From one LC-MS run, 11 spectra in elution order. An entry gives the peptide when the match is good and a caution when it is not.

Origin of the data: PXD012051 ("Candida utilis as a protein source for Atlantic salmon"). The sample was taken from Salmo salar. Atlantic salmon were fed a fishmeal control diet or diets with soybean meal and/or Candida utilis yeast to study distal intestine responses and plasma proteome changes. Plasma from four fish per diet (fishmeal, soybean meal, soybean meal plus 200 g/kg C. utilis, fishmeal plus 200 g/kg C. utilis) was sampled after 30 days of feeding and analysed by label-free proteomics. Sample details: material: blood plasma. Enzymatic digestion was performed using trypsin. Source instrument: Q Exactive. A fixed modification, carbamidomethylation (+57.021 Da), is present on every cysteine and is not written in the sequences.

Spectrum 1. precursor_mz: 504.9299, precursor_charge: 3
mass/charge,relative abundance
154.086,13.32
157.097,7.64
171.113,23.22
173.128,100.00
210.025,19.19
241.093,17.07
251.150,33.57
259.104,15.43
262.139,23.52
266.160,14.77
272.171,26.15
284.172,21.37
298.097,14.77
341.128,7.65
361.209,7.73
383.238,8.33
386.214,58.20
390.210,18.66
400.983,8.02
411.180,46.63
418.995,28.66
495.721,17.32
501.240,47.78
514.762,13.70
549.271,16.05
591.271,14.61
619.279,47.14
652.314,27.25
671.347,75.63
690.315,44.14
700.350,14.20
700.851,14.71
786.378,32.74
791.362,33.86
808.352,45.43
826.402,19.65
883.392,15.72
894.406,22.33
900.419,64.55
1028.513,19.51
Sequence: IGNSLKNN(+0.98)GIDNPR
Assignment confidence: high, 98%
Modified residues: deamidation on N8
Explained intensity: 40%
Protein's organism: Salmo salar
Precursor neutral mass: 1511.768 Da
Assignments:
ion	m/z
y6	671.35
y8	900.42
y3	386.21
y4	501.24
y7	786.38
y2	272.17
b2	171.11
y9	1028.51
internal GNS-H2O	241.09
y8-NH3	883.39
internal GNS	259.10
y13++ isotope	700.85
y13++	700.35
y9++	514.76

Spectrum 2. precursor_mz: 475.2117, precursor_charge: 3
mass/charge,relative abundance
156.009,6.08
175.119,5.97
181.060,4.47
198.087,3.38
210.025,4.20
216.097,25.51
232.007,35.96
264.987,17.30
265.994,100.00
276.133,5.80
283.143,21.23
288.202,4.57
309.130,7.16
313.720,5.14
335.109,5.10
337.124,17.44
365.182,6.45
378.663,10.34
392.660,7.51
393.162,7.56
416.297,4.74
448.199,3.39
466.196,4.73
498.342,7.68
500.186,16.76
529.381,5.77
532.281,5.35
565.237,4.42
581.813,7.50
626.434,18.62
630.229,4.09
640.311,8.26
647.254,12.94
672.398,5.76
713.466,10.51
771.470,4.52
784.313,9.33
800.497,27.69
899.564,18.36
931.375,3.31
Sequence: (+27.99)-GNHYFHFQSMK
Assignment confidence: medium, 80%
Precursor neutral mass: 1422.613 Da
Assignments:
ion	m/z
b3	337.12
b4	500.19
b5	647.25
b6	784.31
y5	640.31
b6++ isotope	393.16
b6++	392.66
a3	309.13
y3	365.18
b7++	466.20
b5-NH3	630.23
internal HYF	448.20
b7	931.38

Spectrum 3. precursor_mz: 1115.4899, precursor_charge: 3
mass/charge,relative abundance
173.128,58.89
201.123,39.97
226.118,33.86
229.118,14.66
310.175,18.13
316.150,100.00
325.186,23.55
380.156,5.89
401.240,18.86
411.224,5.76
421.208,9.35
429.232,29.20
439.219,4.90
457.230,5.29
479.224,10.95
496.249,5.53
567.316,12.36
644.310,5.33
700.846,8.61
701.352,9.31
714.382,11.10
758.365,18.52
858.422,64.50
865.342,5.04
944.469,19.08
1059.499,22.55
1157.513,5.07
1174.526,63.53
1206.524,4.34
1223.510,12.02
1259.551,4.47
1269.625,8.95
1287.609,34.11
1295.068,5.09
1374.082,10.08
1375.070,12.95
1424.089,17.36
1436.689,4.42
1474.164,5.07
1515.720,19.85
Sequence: GNPQVVCAAGGMWN(+0.98)SRFPTCEDVTCEAAEK with an M+2 precursor
Assignment confidence: low, 40%
Not ruled out: GNPQVVCAAGGMWNSRFPTCEDVTCEAAEK with an M+3 precursor (very low, 15%)
A deamidated peptide is hard to tell from a heavier isotope of the unmodified one.
Precursor neutral mass: 3343.448 Da (M+2 peak)
Assignments, taking the likeliest candidate:
ion	m/z
y25++	1424.09
y21++	1223.51
b5-NH3	479.22
b4-NH3	380.16
b5	496.25
b23-NH3++	1259.55

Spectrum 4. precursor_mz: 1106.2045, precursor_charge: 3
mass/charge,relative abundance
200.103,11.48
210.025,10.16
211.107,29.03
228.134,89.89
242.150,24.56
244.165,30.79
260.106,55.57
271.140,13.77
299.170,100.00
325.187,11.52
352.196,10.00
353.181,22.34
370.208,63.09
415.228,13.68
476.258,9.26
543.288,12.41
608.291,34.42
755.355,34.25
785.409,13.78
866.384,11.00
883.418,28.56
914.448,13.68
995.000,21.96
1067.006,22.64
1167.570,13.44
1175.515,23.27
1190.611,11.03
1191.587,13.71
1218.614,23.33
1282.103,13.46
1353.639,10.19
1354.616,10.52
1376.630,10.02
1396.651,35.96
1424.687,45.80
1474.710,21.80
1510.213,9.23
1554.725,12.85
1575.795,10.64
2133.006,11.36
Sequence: VQAAVGPMTESLGEGQGQ(+0.98)AAKDYIEELQGNPK
Assignment confidence: low, 45%
Not ruled out: VQAAVGPMTESLGEGQ(+0.98)GQAAKDYIEELQGNPK (low, 40%)
The peaks do not settle the modification site.
Protein's organism: Salmo salar
Precursor neutral mass: 3315.592 Da
Assignments, taking the likeliest candidate:
ion	m/z
b3	299.17
b2	228.13
b4	370.21
y2	244.17
b2-NH3	211.11
internal LQ	242.15
y20++	1067.01
b4-NH3	353.18
y7	785.41
internal QAA	271.14
y4	415.23
y8	914.45
y24++	1282.10
b12-NH3	1167.57
y5	543.29
internal AVGP	325.19
internal QA	200.10
y20	2133.01
y10	1190.61
y14	1575.80
b14-NH3	1353.64
b4-H2O	352.20

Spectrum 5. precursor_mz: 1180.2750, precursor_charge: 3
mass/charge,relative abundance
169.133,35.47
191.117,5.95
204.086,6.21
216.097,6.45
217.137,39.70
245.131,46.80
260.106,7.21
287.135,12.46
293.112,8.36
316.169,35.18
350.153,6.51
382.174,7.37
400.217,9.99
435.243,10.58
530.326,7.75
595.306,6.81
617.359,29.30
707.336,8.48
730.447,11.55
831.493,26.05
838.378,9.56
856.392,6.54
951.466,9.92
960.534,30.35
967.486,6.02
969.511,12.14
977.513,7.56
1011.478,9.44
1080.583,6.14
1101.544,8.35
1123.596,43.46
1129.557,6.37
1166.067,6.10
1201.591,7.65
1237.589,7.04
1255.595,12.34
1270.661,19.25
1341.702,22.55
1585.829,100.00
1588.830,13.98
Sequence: no peptide assigned
Precursor neutral mass: 3537.803 Da

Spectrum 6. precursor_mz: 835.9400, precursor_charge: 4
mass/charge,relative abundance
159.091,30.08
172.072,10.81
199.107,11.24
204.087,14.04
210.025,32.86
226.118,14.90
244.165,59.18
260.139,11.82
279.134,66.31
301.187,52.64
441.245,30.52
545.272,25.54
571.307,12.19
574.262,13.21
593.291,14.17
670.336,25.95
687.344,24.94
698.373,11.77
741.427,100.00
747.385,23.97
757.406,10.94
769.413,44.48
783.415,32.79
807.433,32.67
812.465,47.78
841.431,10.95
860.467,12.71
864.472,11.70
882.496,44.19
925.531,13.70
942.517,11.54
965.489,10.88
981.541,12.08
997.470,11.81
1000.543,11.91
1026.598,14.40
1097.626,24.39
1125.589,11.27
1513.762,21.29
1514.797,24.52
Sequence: VPTLATDALVNGGMDGSILGMDLATLAPSKQPGK with an M+2 precursor
Assignment confidence: medium, 75%
Not ruled out: VPTLATDALVN(+0.98)GGMDGSILGMDLATLAPSKQPGK with an M+1 precursor (very low, 15%)
A deamidated peptide is hard to tell from a heavier isotope of the unmodified one.
Protein's organism: Salmo salar
Precursor neutral mass: 3339.731 Da (M+2 peak)
Assignments, taking the likeliest candidate:
ion	m/z
y7	741.43
y3	301.19
y8	812.47
b8	769.41
b9	882.50
internal PSKQ	441.25
y11	1097.63
y10	1026.60
b7	698.37
b9-H2O	864.47
y19++	942.52
y15++	757.41

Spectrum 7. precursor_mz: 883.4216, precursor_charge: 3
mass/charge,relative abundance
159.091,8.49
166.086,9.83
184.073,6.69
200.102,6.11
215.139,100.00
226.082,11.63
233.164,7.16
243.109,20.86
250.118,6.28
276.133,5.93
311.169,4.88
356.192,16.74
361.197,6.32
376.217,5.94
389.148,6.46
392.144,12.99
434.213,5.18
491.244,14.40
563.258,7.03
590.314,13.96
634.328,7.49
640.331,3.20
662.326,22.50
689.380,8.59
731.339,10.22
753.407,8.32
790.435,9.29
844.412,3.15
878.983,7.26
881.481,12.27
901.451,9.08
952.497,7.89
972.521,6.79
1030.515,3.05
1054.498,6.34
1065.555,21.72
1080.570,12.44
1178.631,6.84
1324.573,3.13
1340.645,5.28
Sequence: LLDFIDEDSFICDIANVKQENK with a sodium ion in place of a proton (+21.982 Da) (unlocalised)
Assignment confidence: low, 40%
Precursor neutral mass: 2647.243 Da
Assignments:
ion	m/z
y9	1065.56
y8	952.50
y11	1340.65
y14++	844.41

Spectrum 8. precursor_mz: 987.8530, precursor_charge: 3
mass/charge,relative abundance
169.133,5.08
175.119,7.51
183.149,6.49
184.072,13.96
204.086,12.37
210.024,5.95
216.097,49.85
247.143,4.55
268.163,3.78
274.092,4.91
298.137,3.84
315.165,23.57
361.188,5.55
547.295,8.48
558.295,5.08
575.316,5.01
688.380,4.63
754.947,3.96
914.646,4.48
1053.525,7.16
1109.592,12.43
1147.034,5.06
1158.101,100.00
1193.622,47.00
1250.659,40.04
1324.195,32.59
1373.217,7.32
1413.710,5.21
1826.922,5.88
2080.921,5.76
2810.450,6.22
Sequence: TNVFLAPISISAVLTQLSMGASPDRSER with an M+1 precursor
Assignment confidence: fairly high, 90%
Modified residues: none
Explained intensity: 59%
Precursor neutral mass: 2960.537 Da (M+1 peak)
Assignments:
ion	m/z
y22++	1158.10
b2	216.10
y23++	1193.62
b3	315.17
y4	547.30
y1	175.12
y26++	1373.22
internal NVF	361.19
b5-NH3	558.30
b5	575.32
internal VF	247.14
b3-NH3	298.14

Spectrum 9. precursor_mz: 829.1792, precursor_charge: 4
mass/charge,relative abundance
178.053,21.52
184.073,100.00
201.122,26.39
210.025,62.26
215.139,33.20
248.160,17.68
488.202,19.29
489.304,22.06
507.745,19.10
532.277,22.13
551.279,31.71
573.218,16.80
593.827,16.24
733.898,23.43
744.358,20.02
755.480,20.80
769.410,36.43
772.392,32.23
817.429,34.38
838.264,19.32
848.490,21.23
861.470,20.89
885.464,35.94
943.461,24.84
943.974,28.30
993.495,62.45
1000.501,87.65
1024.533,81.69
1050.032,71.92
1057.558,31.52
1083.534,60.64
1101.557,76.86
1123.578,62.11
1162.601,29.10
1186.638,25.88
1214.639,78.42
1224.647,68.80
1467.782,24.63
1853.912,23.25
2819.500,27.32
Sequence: ASQLSRELDTLITDTMAELTVYKEDIQTK with an M+1 precursor
Assignment confidence: high, 99%
Modified residues: none
Explained intensity: 58%
Precursor neutral mass: 3312.688 Da (M+1 peak)
Assignments:
ion	m/z
b9	1000.50
y8	1024.53
b11	1214.64
b10	1101.56
y18++	1050.03
y10	1224.65
y17++	993.50
b10-H2O	1083.53
y13++	769.41
b8	885.46
internal TL	215.14
b7	772.39
b10++	551.28
internal LS	201.12
a11	1186.64
y12++	733.90
y4	489.30
y7	861.47
y2	248.16

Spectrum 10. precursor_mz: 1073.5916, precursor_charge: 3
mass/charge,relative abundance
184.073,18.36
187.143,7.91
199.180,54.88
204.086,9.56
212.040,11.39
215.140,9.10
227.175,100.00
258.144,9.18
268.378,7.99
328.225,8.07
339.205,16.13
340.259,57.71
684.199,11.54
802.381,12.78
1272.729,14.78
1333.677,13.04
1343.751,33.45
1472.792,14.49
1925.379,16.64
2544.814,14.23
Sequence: LIILTQEYTVTLEDLEASVENLKVNIEK with an M+1 precursor
Assignment confidence: low, 60%
Precursor neutral mass: 3217.753 Da (M+1 peak)
Assignments:
ion	m/z
b2	227.18
b3	340.26
a2	199.18
y12	1343.75
y13	1472.79
y2-H2O	258.14
internal LT	215.14
internal ILT	328.23
internal LT-CO	187.14

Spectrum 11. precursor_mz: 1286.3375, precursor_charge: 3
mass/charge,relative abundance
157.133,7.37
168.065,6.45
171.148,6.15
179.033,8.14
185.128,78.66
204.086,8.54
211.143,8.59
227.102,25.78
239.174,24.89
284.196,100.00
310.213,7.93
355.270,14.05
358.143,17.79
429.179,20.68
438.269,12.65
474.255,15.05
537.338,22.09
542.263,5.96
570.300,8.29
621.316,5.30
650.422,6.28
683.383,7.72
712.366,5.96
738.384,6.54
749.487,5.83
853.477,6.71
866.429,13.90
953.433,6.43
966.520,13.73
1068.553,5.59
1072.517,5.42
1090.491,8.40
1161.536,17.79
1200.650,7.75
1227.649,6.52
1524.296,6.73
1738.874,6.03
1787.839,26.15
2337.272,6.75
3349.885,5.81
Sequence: LAVVPEM(+15.99)APVVQLLVYSMLPSETVIAHSMNFPTEK
Assignment confidence: low, 55%
Not ruled out: LAVVPEM(+15.99)APLVQVLVYSMLPSETVIAHSMNFPTEK (very low, 5%)
More than one sequence is compatible with the scan.
Precursor neutral mass: 3855.991 Da
Assignments, taking the likeliest candidate:
ion	m/z
b3	284.20
b2	185.13
y16	1787.84
internal PE	227.10
internal PVVQL	537.34
y10	1161.54
y4	474.26
internal LP	211.14
y9	1090.49
a2	157.13
b7-H2O	738.38
y8	953.43
internal PVVQLL	650.42
y5	621.32